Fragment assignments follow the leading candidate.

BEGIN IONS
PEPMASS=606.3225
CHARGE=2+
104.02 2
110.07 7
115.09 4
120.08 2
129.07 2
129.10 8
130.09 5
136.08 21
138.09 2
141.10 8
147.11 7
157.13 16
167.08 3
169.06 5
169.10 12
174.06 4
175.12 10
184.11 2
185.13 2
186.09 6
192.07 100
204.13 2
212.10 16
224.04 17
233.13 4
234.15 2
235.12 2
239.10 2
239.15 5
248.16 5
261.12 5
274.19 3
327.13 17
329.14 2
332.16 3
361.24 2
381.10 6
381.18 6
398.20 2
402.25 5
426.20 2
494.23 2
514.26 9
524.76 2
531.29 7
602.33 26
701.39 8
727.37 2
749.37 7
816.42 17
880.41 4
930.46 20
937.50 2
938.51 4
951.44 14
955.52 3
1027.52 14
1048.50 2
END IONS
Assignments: a2 157.13 | y1 175.12 | b2 185.13 | y2 274.19 | int. PND 327.13 | y3 402.25 | int. PNDV 426.20 | y9^2 514.26 | y4 531.29 | y5 602.33 | y6 701.39 | y7 816.42 | y8 930.46 | y9 1027.52
Peptide call: ALPNDVAEQVR
Match confidence: confident, 99%
Mods: none
Formula: C51H86N16O18
Bonds covered: 9 of 10
Protein match: Uroporphyrinogen-III synthase (hemD, P21248)
Position in protein: 46-56
Precursor neutral mass: 1210.630 Da

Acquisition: Species of origin: Bacillus subtilis subsp. subtilis str. 168. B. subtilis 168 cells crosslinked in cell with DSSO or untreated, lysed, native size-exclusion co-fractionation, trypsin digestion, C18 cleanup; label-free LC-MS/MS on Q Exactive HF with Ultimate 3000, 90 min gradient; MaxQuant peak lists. The sample: strain: 168. The proteins underwent trypsin digestion.